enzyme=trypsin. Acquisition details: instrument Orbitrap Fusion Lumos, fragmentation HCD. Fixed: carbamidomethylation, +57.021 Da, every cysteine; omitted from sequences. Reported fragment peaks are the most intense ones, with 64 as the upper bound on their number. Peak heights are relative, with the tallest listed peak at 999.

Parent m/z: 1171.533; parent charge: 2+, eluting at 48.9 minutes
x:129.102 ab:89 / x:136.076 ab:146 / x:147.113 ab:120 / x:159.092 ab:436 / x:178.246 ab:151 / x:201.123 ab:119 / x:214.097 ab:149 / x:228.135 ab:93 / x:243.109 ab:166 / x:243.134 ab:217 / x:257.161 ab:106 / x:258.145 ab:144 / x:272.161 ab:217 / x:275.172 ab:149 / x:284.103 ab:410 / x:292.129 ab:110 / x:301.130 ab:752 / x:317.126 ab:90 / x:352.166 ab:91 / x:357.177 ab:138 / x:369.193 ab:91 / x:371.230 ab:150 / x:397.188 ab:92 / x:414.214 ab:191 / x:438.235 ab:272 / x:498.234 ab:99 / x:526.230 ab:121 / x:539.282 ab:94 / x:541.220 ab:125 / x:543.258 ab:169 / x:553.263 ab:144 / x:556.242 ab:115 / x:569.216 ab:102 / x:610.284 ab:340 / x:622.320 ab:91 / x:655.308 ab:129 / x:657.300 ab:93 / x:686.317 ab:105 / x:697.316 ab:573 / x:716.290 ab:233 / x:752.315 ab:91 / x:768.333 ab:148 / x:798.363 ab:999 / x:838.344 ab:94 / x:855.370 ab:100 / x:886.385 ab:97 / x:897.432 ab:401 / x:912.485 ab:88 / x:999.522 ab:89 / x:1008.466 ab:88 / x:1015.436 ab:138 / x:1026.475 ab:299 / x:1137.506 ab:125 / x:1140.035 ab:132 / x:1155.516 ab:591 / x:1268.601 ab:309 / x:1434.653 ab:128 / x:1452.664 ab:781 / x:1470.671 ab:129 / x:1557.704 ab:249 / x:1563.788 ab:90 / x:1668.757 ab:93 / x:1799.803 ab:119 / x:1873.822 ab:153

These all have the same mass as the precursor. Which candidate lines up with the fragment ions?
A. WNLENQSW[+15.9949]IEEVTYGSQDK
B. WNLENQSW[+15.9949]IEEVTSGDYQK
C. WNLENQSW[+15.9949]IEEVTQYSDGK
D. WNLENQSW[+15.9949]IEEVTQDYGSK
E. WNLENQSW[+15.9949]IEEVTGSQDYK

Candidate B: WNLENQSW[+15.9949]IEEVTSGDYQK.

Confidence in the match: 0.90
Fragment annotation: 798.363 (y7), 1452.664 (y12-H2O), 301.130 (b2), 1155.516 (y10), 697.316 (y6), 159.092 (imm(W)), 284.103 (b2-NH3), 897.432 (y8), 610.284 (y5), 1268.601 (y11), 1026.475 (y9), 438.235 (y3), 1557.704 (y13), 243.134 (internal LE), 414.214 (b3), 543.258 (b4), 243.109 (internal NQ), 275.172 (y2), 768.333 (b6-NH3), 136.076 (imm(Y)), 553.263 (y4), 258.145 (y2-NH3), 357.177 (internal NLE), 1470.671 (y12), 1137.506 (y10-H2O), 526.230 (b4-NH3), 147.113 (y1), 201.123 (internal VT), 1799.803 (y15), 292.129 (internal YQ), 257.161 (y2-H2O), 855.370 (b7-NH3), 657.300 (b5), 228.135 (internal NL), 397.188 (b3-NH3), 129.102 (y1-H2O), 1008.466 (y9-H2O)